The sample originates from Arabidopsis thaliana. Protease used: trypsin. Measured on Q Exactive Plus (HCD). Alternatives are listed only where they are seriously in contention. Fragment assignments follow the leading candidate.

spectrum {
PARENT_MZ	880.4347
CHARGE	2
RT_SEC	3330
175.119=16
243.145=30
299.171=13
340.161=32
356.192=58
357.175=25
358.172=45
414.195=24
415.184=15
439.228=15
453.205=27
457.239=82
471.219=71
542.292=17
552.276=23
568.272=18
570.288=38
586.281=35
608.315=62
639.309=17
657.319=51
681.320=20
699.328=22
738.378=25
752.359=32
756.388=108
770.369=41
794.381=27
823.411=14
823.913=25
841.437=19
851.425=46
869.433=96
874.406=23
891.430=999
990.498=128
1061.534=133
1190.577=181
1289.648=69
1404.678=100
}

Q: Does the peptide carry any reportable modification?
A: Yes, it is modified: acetylation on the N-terminus and a diglycine remnant of ubiquitin on K2.

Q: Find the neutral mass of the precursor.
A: M = (m/z − 1.00728) × 2 = 1758.855 Da.

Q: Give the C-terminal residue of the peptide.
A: Residue: arginine (R).

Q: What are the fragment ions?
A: y1+ +R (175.119), y5+ (608.315), y7+ +GE (794.381), y8+ +P (891.430), y9+ +V (990.498), y10+ +A (1061.534), y11+ +E (1190.577), y12+ +V (1289.648), y13+ +D (1404.678), y14++ +K(gg) (823.913), b2+ +(ac)-AK(gg) (356.192), b3+ +D (471.219), b4+ +V (570.288), b5+ +E (699.328), b6+ +A (770.369), b7+ +V (869.433), y8-NH3+ (874.406), b3-H2O+ (453.205), b4-H2O+ (552.276), b5-H2O+ (681.320), b6-H2O+ (752.359), b7-H2O+ (851.425), b10-NH3++ (568.272), a4+ (542.292), a7+ (841.437), int(K(gg)D) (358.172), int(DVEA) (415.184), int(K(gg)DV) (457.239), int(K(gg)DVE) (586.281)

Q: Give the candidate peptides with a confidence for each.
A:
- (ac)-AK(gg)DVEAVPGEGFQTR, 99%

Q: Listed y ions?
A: y1, y5, y7, y8, y9, y10, y11, y12, y13 and y14.

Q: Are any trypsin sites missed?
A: There are none.

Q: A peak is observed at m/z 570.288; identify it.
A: It is b4+ at m/z 570.288: the first 4 residues (AKDV), charge 1+.

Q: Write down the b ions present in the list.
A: b2, b3, b4, b5, b6 and b7.